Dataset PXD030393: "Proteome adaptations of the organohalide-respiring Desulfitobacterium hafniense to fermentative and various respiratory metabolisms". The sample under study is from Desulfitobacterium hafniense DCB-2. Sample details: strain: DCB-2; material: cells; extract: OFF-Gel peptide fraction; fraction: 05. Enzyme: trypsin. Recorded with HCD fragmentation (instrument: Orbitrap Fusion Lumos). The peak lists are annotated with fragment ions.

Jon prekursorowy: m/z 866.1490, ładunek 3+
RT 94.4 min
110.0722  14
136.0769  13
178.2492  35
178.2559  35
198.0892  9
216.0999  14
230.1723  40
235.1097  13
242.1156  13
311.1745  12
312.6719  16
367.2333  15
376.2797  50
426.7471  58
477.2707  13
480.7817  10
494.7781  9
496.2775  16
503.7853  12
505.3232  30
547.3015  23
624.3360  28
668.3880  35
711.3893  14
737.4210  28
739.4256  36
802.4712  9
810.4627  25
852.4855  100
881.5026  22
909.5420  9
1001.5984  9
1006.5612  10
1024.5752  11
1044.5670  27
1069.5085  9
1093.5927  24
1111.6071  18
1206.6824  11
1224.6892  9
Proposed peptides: unknown